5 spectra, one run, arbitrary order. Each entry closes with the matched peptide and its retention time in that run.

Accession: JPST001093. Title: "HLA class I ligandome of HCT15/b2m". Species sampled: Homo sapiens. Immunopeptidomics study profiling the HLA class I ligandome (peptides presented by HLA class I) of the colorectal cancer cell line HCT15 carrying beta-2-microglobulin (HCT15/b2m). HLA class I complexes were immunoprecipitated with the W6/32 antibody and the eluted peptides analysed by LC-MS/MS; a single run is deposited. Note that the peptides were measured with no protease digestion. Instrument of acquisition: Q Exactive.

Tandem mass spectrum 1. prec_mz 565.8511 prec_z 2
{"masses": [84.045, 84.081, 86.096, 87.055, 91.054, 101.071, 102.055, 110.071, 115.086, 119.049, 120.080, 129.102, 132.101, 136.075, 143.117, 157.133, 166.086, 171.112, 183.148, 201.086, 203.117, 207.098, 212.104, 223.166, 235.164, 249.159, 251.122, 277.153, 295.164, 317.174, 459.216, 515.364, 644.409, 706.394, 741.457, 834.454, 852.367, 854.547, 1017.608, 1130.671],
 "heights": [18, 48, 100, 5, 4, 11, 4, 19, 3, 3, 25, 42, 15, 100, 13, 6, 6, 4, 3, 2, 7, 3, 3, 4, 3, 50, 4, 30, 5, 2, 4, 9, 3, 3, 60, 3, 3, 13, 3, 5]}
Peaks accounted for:
m/z 84.045: immonium E-H2O
m/z 84.081: immonium K-NH3
m/z 86.096: immonium L/I
m/z 102.055: immonium E
m/z 132.101: y1
m/z 136.075: immonium Y
m/z 249.159: a2
m/z 277.153: b2
m/z 515.364: y4
m/z 644.409: y5
m/z 741.457: y6
m/z 854.547: y7
m/z 1017.608: y8
Best match: IYLPEVRKI, firm
Eluted at 44.8 min

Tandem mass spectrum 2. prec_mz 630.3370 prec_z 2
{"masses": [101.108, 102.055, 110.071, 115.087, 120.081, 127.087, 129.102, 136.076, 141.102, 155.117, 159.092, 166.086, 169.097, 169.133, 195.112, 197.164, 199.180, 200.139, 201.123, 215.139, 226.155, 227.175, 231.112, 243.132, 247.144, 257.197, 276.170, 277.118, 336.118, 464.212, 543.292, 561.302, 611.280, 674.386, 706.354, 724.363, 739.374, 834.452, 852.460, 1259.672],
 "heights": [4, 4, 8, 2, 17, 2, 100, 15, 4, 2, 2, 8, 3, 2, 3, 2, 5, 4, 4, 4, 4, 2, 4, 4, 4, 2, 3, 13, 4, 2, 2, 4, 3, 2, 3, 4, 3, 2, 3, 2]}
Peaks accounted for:
m/z 101.108: a1
m/z 102.055: immonium E
m/z 120.081: immonium F
m/z 136.076: immonium Y
m/z 166.086: y1
m/z 277.118: y2-H2O
m/z 336.118: internal YGD
m/z 464.212: b4
m/z 611.280: b5
m/z 739.374: b6
m/z 834.452: b7-H2O
m/z 852.460: b7
Best match: KYGDFKLLEF, firm
Eluted at 61.8 min

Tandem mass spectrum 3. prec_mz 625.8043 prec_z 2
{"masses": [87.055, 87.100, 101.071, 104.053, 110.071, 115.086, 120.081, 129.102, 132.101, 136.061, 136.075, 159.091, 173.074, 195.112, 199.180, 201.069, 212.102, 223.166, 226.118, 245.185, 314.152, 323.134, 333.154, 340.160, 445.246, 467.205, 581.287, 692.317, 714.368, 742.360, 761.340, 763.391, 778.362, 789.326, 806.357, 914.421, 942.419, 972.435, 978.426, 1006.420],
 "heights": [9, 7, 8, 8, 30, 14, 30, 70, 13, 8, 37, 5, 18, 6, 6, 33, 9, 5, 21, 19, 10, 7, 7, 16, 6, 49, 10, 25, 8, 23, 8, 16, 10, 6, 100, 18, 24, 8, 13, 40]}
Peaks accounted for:
m/z 87.055: immonium N
m/z 101.071: immonium Q
m/z 104.053: immonium M
m/z 132.101: y1
m/z 136.075: immonium Y
m/z 173.074: internal PC-CO
m/z 201.069: internal PC
m/z 212.102: internal NP
m/z 226.118: internal PQ
m/z 245.185: y2
m/z 314.152: internal PCI
m/z 340.160: internal PQN
m/z 445.246: y4
m/z 467.205: b3
m/z 692.317: b5
m/z 742.360: b6-CH4SO
m/z 778.362: a6
m/z 789.326: b6-NH3
m/z 806.357: b6
m/z 942.419: b8-CH4SO
m/z 978.426: a8
m/z 1006.420: b8
Best match: RYM(+15.99)PQNPCII, firm
Eluted at 42.3 min

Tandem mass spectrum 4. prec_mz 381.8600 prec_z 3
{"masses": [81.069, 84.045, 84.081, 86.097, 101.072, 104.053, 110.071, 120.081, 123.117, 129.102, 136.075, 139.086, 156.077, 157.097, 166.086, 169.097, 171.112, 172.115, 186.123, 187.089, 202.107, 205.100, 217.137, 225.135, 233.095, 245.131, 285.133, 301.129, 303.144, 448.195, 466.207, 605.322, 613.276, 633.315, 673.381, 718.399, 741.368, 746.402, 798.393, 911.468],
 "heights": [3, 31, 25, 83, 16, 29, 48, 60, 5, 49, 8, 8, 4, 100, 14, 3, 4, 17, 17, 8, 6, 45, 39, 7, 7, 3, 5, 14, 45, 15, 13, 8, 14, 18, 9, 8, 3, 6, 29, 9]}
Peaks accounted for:
m/z 84.081: immonium K-NH3
m/z 86.097: immonium L/I
m/z 104.053: immonium M
m/z 110.071: immonium H
m/z 120.081: immonium F
m/z 136.075: immonium Y
m/z 166.086: y1
m/z 171.112: internal LG
m/z 186.123: internal GK
m/z 205.100: a2
m/z 217.137: internal ML-CO
m/z 233.095: b2
m/z 245.131: internal ML
m/z 285.133: y2-H2O
m/z 301.129: internal YH
m/z 303.144: y2
m/z 448.195: y3-H2O
m/z 466.207: y3
m/z 613.276: y4
m/z 741.368: y5
m/z 798.393: y6
m/z 911.468: y7
Best match: TMLGKFYHF, firm
Eluted at 51.1 min

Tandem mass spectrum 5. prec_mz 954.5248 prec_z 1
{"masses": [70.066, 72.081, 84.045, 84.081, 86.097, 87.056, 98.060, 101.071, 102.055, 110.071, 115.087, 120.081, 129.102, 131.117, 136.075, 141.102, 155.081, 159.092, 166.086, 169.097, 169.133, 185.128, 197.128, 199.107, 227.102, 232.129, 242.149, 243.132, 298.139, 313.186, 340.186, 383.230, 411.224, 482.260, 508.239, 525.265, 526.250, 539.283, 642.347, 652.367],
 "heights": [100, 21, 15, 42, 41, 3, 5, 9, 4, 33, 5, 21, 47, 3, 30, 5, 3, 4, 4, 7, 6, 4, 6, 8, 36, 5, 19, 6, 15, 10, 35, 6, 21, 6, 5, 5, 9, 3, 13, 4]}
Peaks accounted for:
m/z 70.066: immonium P
m/z 72.081: immonium V
m/z 84.045: immonium E-H2O
m/z 86.097: immonium L/I
m/z 87.056: immonium N
m/z 101.071: immonium Q
m/z 102.055: immonium E
m/z 232.129: y2
m/z 242.149: b2
m/z 298.139: internal APE
m/z 313.186: b3
m/z 340.186: internal PEL
m/z 411.224: internal APEL
m/z 525.265: internal PELAN
m/z 539.283: b5
m/z 642.347: y6
m/z 652.367: b6
Best match: LQAPELANV, firm
Eluted at 50.7 min